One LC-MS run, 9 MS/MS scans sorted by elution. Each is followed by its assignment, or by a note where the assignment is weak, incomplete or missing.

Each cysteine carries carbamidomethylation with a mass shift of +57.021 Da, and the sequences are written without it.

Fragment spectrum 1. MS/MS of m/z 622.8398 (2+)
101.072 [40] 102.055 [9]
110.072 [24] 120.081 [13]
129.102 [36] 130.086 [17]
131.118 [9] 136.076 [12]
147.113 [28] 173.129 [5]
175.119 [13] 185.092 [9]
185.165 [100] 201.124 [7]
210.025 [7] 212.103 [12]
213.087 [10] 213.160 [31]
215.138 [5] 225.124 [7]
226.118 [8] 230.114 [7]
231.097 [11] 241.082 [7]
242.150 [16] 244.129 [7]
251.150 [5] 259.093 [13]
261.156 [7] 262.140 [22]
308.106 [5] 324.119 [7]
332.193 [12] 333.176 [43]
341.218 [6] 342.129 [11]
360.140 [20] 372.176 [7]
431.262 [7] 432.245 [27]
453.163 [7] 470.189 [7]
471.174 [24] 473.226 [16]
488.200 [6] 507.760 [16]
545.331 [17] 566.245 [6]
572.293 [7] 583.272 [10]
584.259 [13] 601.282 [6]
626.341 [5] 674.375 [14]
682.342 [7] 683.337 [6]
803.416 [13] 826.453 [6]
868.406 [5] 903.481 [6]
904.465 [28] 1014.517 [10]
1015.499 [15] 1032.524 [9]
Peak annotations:
101.072,immonium Q
102.055,immonium E
129.102,y1-H2O
130.086,y1-NH3
147.113,y1
185.165,a2
212.103,int. QT-H2O
213.087,int. TE-H2O
213.160,b2
230.114,int. QT
231.097,int. TE
241.082,int. EE-H2O
242.150,int. LQ
244.129,y2-H2O
259.093,int. EE
262.140,y2
333.176,y3
341.218,b3
342.129,int. TEE-H2O
360.140,int. TEE
372.176,int. EEL
432.245,y4
473.226,int. TEEL
488.200,int. QTEE
507.760,y9-H2O++
545.331,y5
674.375,y6
682.342,b6-H2O
803.416,y7
904.465,y8
1014.517,y9-H2O
1015.499,y9-NH3
1032.524,y9
Candidate peptides: {"VLQTEELVAN[Deamidated]K": "near certain, 99%"}
PTMs: deamidation on N10
Theoretical neutral mass: 1243.6660 Da

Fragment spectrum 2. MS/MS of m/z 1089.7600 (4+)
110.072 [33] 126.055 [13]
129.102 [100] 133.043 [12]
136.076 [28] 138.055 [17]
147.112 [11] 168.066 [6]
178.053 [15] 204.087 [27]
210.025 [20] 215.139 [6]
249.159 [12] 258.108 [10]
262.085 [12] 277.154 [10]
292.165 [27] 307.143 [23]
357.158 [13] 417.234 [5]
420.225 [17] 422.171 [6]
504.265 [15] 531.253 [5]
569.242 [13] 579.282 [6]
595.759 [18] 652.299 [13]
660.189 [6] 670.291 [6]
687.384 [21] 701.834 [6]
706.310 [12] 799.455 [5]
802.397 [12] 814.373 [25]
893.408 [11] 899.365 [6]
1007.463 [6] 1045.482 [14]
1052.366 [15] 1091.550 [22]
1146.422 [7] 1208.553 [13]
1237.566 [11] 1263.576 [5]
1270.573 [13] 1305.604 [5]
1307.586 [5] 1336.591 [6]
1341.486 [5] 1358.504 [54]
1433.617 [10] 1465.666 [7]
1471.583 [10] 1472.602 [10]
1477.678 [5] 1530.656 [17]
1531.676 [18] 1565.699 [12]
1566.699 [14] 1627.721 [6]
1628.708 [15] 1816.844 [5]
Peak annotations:
110.072,immonium H
136.076,immonium Y
292.165,b2
417.234,y4
420.225,b3
531.253,b4-H2O
595.759,b10++
652.299,b11++
687.384,y6
701.834,b12++
706.310,b6-NH3
802.397,y7
1045.482,y9
1208.553,y10
1270.573,b22++
1305.604,y22++
1336.591,y11
1565.699,y13
1566.699,y13 isotope
1816.844,y31++
Candidate peptides: {"YKQESSESHNIVITEHEVAQDDHLTQQYNEDRNPIST via the M+1 peak": "likely, 70%", "YKQESSESHNIVITEHEVAQDDHLTQ[Deamidated]QYNEDRNPIST": "long shot, 15%"}

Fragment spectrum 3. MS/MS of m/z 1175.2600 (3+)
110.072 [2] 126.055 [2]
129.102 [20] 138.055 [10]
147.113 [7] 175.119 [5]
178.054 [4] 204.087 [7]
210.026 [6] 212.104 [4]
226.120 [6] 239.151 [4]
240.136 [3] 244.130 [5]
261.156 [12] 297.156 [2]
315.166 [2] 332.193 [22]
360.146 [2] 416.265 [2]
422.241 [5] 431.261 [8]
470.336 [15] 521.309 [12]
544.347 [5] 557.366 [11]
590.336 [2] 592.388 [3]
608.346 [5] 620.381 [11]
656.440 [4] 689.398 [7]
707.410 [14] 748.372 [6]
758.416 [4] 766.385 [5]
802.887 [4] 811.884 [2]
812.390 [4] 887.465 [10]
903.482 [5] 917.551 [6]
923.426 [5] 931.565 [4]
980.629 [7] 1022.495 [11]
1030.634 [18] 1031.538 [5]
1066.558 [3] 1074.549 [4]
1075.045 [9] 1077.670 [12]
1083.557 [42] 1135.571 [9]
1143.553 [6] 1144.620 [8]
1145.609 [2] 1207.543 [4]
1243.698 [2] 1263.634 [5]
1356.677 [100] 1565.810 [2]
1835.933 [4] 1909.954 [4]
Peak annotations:
129.102,y1-H2O
147.113,y1
240.136,b2-H2O
244.130,y2-NH3
261.156,y2
315.166,y3-NH3
332.193,y3
431.261,y4
544.347,y5
903.482,y8
1031.538,y9
1074.549,y20-H2O++
1075.045,y20-NH3++
1083.557,y20++
1144.620,y10
1243.698,y11
1909.954,y18
Candidate peptides: {"KEQ[Deamidated]TSVSGAQKGRKQGGSQSSYVLQTEELVANK": "toss-up, 55%", "KEQTSVSGAQKGRKQGGSQSSYVLQTEELVANK via the M+1 peak": "long shot, 15%", "KEQTSVSGAQKGRKQ[Deamidated]GGSQSSYVLQTEELVANK": "long shot, 10%", "KEQTSVSGAQ[Deamidated]KGRKQGGSQSSYVLQTEELVANK": "long shot, 5%"}

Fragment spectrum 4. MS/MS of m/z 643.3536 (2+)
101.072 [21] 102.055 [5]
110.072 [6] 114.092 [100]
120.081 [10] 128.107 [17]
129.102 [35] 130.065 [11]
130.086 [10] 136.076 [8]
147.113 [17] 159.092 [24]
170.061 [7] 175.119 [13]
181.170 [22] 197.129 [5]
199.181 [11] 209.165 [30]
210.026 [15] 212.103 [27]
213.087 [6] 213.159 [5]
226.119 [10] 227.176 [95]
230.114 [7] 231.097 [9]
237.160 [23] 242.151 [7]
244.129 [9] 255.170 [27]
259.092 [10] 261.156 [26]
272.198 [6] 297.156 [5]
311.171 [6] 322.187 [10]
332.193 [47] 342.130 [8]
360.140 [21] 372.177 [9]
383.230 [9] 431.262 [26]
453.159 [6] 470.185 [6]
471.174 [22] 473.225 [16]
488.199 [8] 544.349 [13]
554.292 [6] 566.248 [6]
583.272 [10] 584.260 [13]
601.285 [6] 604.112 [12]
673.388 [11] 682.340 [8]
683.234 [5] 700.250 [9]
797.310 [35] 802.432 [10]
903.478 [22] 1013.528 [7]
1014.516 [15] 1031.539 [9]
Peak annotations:
101.072,immonium Q
102.055,immonium E
114.092,a1
129.102,y1-H2O
130.086,y1-NH3
147.113,y1
212.103,int. QT-H2O
213.087,int. TE-H2O
213.159,int. LV
227.176,a2
230.114,int. QT
231.097,int. TE
237.160,b2-H2O
242.151,int. LQ
244.129,y2-NH3
255.170,b2
259.092,int. EE
261.156,y2
332.193,y3
342.130,int. TEE-H2O
360.140,int. TEE
372.177,int. EEL
383.230,b3
431.262,y4
473.225,int. TEEL
488.199,int. QTEE
544.349,y5
673.388,y6
802.432,y7
903.478,y8
1013.528,y9-H2O
1014.516,y9-NH3
1031.539,y9
Candidate peptides: {"[Acetyl]-VLQTEELVANK": "near certain, 99%"}
PTMs: acetylation on the N-terminus
Theoretical neutral mass: 1284.6925 Da

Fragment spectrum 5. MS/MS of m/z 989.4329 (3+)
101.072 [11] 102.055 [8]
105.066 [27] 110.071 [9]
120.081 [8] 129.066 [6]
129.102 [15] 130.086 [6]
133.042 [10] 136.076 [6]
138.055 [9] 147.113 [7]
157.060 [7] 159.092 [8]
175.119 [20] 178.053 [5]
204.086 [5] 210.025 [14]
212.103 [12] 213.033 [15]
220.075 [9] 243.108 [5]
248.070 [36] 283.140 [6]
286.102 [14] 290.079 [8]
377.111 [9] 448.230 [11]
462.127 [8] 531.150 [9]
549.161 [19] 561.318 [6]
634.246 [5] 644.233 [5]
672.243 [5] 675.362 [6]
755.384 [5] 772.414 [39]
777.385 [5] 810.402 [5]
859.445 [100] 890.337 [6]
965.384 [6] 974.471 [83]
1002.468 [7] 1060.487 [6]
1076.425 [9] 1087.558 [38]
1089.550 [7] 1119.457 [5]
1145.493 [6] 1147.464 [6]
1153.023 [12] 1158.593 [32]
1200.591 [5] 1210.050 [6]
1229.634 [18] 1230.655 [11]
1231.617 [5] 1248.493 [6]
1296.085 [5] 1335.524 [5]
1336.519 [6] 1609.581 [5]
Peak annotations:
101.072,immonium Q
102.055,immonium E
133.042,immonium C(cam)
159.092,immonium W
175.119,y1
212.103,int. PN
220.075,a2
243.108,int. GGQ
248.070,b2
290.079,int. CE
377.111,b3
448.230,y3
462.127,int. CEGD
531.150,b5-H2O
549.161,b5
561.318,y4
644.233,b6-H2O
675.362,y5
755.384,y6-NH3
772.414,y6
859.445,y7
974.471,y8
1002.468,y18++
1087.558,y9
1119.457,b9
1153.023,y20++
1158.593,y10
1229.634,y11
1248.493,b10
1335.524,b11
1336.519,b11 isotope
1609.581,b14
Candidate peptides: {"SCEGDIWDRESCGGQAAIDSPNLCLR": "near certain, 99%"}
PTMs: only the fixed ones
Theoretical neutral mass: 2965.2753 Da

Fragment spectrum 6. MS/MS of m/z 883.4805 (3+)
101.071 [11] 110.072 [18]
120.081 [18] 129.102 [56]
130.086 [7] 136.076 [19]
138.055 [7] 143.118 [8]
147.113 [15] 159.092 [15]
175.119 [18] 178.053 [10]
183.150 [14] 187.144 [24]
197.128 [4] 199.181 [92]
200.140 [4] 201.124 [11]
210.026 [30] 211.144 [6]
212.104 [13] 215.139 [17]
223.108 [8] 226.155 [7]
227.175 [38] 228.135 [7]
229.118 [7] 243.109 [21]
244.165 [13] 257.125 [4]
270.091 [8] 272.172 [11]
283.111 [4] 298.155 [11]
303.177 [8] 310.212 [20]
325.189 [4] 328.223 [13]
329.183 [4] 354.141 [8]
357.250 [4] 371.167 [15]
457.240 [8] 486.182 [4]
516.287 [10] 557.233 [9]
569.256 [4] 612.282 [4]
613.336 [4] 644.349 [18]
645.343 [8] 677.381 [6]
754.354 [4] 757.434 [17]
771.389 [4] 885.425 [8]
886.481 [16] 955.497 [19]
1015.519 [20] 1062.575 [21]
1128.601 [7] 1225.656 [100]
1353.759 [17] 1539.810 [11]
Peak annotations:
101.071,immonium Q
159.092,immonium W
175.119,y1
303.177,y2
310.212,int. LIT-H2O
328.223,int. LIT
329.183,int. TIN
371.167,int. NQQ
457.240,int. TINQ
516.287,y4
613.336,y10++
644.349,y5
677.381,y11++
757.434,y6
886.481,y7
955.497,y15++
1015.519,y8
1062.575,y17++
1128.601,y9
1225.656,y10
1353.759,y11
1539.810,y12
Candidate peptides: {"[Acetyl]-QKLITINQQWKPIEELQNVQR": "very likely, 90%"}
PTMs: acetylation on the N-terminus
Theoretical neutral mass: 2647.4446 Da

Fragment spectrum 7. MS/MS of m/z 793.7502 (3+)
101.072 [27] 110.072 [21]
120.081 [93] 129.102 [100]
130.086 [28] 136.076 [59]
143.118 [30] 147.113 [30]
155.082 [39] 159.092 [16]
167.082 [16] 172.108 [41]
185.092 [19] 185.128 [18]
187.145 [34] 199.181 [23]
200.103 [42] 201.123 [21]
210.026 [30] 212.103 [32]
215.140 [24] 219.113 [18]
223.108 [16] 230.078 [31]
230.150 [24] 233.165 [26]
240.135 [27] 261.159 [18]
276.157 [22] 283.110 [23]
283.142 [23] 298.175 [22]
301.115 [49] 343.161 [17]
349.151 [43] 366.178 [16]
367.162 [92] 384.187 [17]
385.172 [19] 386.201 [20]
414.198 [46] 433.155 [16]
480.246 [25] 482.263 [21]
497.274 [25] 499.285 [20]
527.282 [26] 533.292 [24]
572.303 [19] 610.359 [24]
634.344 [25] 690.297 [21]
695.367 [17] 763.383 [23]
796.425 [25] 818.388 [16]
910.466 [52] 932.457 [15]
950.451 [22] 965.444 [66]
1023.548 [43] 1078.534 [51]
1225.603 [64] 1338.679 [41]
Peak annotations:
101.072,a1
120.081,immonium F
172.108,a2
200.103,b2
276.157,y2
283.142,b3-H2O
301.115,int. ADN
343.161,int. DNI
384.187,b4-H2O
385.172,b4-NH3
414.198,int. IADN
433.155,int. SDQ[Deamidated]T
497.274,b5-H2O
533.292,y4
610.359,b6-H2O
634.344,y5
763.383,y6
796.425,b8-H2O
910.466,b9-H2O
965.444,y8
1023.548,b10-H2O
1078.534,y9
1225.603,y10
1338.679,y11
Candidate peptides: {"QATTIIADNIIFLSDQ[Deamidated]TKEKE": "very likely, 90%"}
PTMs: deamidation on Q16
Theoretical neutral mass: 2378.2217 Da

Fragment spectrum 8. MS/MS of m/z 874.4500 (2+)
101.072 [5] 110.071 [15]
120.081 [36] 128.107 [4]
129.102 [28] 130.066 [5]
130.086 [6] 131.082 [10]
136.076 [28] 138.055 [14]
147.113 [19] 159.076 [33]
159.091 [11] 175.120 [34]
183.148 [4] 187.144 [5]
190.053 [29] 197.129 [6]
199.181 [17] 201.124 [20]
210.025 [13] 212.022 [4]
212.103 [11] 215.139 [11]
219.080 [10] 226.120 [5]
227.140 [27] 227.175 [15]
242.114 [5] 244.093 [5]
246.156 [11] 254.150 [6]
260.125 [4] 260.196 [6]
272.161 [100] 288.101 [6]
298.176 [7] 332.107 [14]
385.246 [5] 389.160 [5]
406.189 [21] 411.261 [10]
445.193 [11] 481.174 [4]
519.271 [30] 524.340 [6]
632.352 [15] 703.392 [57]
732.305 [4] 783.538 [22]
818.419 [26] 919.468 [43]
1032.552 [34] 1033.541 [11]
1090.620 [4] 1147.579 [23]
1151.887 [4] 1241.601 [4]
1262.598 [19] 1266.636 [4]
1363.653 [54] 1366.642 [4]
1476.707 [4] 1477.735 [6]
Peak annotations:
131.082,a2
159.076,b2
175.120,y1
187.144,int. IT-CO
197.129,int. IT-H2O
199.181,int. LI-CO
215.139,int. IT
227.175,int. LI
246.156,y2
254.150,b3-H2O
272.161,b3
332.107,int. TDD
385.246,b4
389.160,y3-NH3
406.189,y3
445.193,int. ITDD
519.271,y4
632.352,y5
703.392,y6
818.419,y7
919.468,y8
1032.552,y9
1147.579,y10
1262.598,y11
1363.653,y12
Candidate peptides: {"SALITDDLTDAIICAR": "near certain, 99%"}
PTMs: only the fixed ones
Theoretical neutral mass: 1746.8822 Da

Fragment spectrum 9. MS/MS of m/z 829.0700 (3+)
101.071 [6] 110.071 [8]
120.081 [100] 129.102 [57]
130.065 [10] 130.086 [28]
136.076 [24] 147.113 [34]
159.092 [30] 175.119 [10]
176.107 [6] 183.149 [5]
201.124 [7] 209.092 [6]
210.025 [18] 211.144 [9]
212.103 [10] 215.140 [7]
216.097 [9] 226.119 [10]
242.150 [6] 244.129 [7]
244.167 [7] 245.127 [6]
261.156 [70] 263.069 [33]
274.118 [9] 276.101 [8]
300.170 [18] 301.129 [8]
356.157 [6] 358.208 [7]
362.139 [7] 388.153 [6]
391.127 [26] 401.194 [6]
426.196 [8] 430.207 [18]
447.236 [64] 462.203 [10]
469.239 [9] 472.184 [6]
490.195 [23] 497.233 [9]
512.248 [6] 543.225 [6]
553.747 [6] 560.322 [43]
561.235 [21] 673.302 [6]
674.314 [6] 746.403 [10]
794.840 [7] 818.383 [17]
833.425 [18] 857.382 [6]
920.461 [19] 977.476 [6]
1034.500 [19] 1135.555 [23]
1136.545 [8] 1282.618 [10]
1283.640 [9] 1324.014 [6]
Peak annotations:
101.071,a2
120.081,immonium F
129.102,y1-H2O
130.086,y1-NH3
147.113,y1
159.092,immonium W
212.103,b3-CH4SO
216.097,int. TN
242.150,int. ALG
244.129,y2-NH3
261.156,y2
263.069,int. M[Oxidation]D
274.118,int. SW
276.101,b3
300.170,int. WL
301.129,int. WN
362.139,int. M[Oxidation]DV
391.127,b4
426.196,b5-CH4SO
430.207,y3-NH3
447.236,y3
462.203,a5
472.184,b5-H2O
490.195,b5
497.233,b6-CH4SO
543.225,b6-H2O
560.322,y4
561.235,b6
674.314,b7
746.403,y5
818.383,b9
833.425,y6
857.382,b10-H2O
920.461,y7
1034.500,y8
1135.555,y9
1282.618,y10
Candidate peptides: {"GAM[Oxidation]DVALGSGATGVFTNSSWLWNK": "very likely, 90%"}
PTMs: oxidation on M3
Theoretical neutral mass: 2484.1744 Da

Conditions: Sample species: Homo sapiens. The sample: material: ejaculated spermatozoa. Ions fragmented via HCD.